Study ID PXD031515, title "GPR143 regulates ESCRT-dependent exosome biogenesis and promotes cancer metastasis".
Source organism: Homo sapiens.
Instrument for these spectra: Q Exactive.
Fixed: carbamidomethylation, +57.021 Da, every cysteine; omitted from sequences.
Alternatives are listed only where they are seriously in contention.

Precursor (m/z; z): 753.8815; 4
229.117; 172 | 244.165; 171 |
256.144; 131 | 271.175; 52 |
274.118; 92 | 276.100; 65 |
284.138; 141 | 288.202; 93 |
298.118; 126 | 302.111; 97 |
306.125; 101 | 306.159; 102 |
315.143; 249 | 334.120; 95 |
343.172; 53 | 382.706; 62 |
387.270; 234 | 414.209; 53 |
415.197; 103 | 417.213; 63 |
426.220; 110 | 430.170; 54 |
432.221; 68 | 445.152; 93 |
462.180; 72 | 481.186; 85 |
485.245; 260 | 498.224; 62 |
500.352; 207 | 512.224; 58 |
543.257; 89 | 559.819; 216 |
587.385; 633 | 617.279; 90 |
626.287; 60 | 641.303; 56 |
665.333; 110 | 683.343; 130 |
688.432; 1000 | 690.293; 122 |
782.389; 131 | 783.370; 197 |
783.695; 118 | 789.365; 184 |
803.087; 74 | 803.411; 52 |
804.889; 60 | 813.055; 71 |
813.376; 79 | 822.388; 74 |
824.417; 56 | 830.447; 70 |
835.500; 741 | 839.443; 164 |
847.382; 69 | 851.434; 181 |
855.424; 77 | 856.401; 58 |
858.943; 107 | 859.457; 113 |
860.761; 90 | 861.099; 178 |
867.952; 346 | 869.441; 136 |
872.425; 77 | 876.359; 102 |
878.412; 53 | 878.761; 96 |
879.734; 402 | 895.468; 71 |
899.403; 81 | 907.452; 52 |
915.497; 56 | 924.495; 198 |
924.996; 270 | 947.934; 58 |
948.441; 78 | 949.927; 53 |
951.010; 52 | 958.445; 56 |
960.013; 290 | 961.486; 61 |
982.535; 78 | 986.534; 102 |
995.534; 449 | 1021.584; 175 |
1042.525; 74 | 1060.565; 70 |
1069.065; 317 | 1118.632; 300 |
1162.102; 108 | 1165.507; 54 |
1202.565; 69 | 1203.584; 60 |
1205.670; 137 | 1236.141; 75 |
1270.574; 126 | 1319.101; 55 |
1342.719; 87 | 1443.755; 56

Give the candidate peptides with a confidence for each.
LDWQM[Oxidation]WFAALGPHTHSPWFTSLVLR
ID confidence: 0.99

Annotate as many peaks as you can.
mz,ion
288.20,y2
387.27,y3
500.35,y4
587.39,y5
688.43,y6
835.50,y7
1021.58,y8
1118.63,y9
559.82,y9²⁺
1205.67,y10
1342.72,y11
1443.76,y12
839.44,y14²⁺
867.95,y15²⁺
924.50,y16²⁺
960.01,y17²⁺
995.53,y18²⁺
1069.07,y19²⁺
1162.10,y20²⁺
229.12,b2
415.20,b3
543.26,b4
690.29,b5
876.36,b6
1165.51,b9
947.93,b16²⁺
271.18,y2-NH3
858.94,y15-H2O²⁺
915.50,y16-H2O²⁺
951.01,y17-H2O²⁺
986.53,y18-H2O²⁺
626.29,b5-CH4SO
256.14,internal PW-CO
274.12,internal DW-CO
276.10,internal QM[Oxidation]
284.14,internal PW
302.11,internal DW
306.13,internal M[Oxidation]W-CO
315.14,internal WQ
334.12,internal M[Oxidation]W
430.17,internal DWQ
462.18,internal WQM[Oxidation]
481.19,internal M[Oxidation]WF
859.46,y15-H2O²⁺ 13C
925.00,y16²⁺ 13C
948.44,b16²⁺ 13C